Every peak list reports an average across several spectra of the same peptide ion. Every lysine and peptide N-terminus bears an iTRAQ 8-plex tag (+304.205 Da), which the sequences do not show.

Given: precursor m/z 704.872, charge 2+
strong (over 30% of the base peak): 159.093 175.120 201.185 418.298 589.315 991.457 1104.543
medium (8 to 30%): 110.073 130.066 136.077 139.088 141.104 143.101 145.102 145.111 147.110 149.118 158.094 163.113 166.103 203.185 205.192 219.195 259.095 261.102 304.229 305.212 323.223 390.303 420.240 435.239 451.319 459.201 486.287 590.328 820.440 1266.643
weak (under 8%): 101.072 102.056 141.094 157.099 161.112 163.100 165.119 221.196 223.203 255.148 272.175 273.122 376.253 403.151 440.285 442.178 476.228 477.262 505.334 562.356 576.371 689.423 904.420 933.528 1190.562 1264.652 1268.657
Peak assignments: 102.056 (Imm-E), 158.094 (y1-NH3), 159.093 (Imm-W), 175.120 (y1), 273.122 (y2-NH3), 305.212 (whole tag), 390.303 (a1), 403.151 (int(SAED)), 418.298 (b1), 459.201 (y3-NH3), 476.228 (y3), 505.334 (b2), 576.371 (b3), 589.315 (y4), 590.328 (y4 iso1), 820.440 (b5), 904.420 (y7), 933.528 (b6), 991.457 (y8)
Sequence: LSAEDIWDR
Probability correct: 99%
Mods: only the fixed ones
Theoretical neutral mass: 1407.7301 Da
Explained intensity: 44%
Cleavages seen: 6 of 8
Protein: DNA topoisomerase 4 subunit B (parE, P20083)
Residues: 307-315
Species: Escherichia coli
Stretches of unproven order: E4-D5, W7-D8

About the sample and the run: Sampled organism(s): Escherichia coli. Peptide fragmentation: HCD.